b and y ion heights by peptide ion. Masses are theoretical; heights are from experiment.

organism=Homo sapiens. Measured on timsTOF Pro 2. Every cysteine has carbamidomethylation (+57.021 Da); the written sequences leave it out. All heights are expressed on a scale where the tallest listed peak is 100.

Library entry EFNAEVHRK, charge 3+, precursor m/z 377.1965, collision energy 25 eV
303.214 31 y2
334.696 21 y5^2
370.214 11 y6^2
440.273 66 y3
462.198 51 b4
500.770 100 y8^2
539.341 64 y4
668.384 70 y5
739.421 38 y6

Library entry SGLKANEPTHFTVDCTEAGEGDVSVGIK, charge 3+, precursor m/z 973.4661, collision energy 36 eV
317.218 11 y3
457.277 48 b5
518.265 54 b10^2
591.799 100 b11^2
602.387 26 y6
691.857 48 b13^2
700.362 29 b7
717.414 49 y7
749.370 44 b14^2
774.436 61 y8
829.386 53 b15^2
944.431 29 b17^2
979.949 36 b18^2
1010.968 81 y19^2
1031.537 14 y11
1072.981 41 b20^2
1110.018 40 y21^2
1208.540 23 b23^2
1386.643 26 b27^2
1387.669 46 y26^2
1536.685 26 y15

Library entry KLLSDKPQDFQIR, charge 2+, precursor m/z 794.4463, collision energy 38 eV
355.270 62 b3
442.302 86 b4
557.329 12 b5
563.330 100 y4
685.424 76 b6
782.477 64 b7
806.416 29 y6
903.468 63 y7
1025.563 13 b9
1031.563 27 y8
1233.622 86 y10
1346.706 27 y11
1413.774 29 b12
1459.790 13 y12

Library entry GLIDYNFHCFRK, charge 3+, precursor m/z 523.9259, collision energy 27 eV
447.724 39 y6^2
504.745 100 y7^2
586.277 27 y8^2
610.313 10 y4
643.790 35 y9^2
700.332 29 y10^2
747.372 36 y5

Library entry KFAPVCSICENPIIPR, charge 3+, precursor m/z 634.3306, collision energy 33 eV
272.168 27 b5^2
272.172 37 y2
298.200 100 y5^2
385.256 13 y3
498.340 43 y4
532.257 25 b9^2
543.329 37 b5
595.393 17 y5
702.326 50 b12^2
703.360 67 b6
709.436 41 y6
790.392 11 b7
813.411 13 y14^2
838.478 26 y7
903.476 37 b8
998.509 60 y8
1063.506 12 b9
1192.549 12 b10
1306.592 12 b11
1358.656 11 y11

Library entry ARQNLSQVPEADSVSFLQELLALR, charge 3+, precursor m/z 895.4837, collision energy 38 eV
288.203 51 y2
359.240 61 y3
449.249 38 b8^2
470.247 27 b4
472.324 60 y4
562.296 52 b10^2
583.331 40 b5
585.408 29 y5
597.815 21 b11^2
670.363 11 b6
714.451 100 y6
791.895 33 b15^2
798.422 73 b7
842.509 54 y7
894.481 12 y16^2
897.490 48 b8
921.971 34 b17^2
955.594 47 y8
1102.662 11 y9
1107.063 11 b20^2
1123.585 10 b10
1163.605 53 b21^2
1189.694 46 y10
1194.623 24 b11
1288.762 12 y11
1309.650 27 b12
1495.750 36 b14
1561.858 21 y14
1582.782 10 b15